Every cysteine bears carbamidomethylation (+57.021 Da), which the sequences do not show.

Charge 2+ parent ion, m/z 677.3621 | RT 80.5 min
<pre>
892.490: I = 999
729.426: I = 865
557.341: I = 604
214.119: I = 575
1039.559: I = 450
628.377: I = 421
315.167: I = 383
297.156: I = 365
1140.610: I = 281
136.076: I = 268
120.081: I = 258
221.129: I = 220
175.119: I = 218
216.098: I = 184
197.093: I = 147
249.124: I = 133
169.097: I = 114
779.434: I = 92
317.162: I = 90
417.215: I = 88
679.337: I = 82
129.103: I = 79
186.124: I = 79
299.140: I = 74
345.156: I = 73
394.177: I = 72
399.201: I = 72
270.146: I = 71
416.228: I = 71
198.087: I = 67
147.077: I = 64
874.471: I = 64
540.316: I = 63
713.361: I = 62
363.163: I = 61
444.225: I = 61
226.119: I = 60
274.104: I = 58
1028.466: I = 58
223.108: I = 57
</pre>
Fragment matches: 175.119 y1, 557.341 y5, 628.377 y6, 729.426 y7, 892.490 y8, 1039.559 y9, 1140.610 y10, 214.119 b2, 315.167 b3, 540.316 y5-NH3, 874.471 y8-H2O, 197.093 b2-NH3, 297.156 b3-H2O, 444.225 b4-H2O, 186.124 a2, 169.097 int AP, 198.087 int NT-H2O, 216.098 int NT, 221.129 int TF-CO, 249.124 int TF, 270.146 int TAP, 120.081 imm(F), 136.076 imm(Y)
What it could be:
1. VNTFYTAPTAIR	99%
PTMs: none
Calculated mass: 1352.7089 Da
Share of listed intensity explained: 85%
Bonds covered: 7 of 11
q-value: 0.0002
Order not shown by the fragments: V1-N2, P8-I11

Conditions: Proteolysis: trypsin. Note that the data were acquired on Q Exactive HF with HCD fragmentation.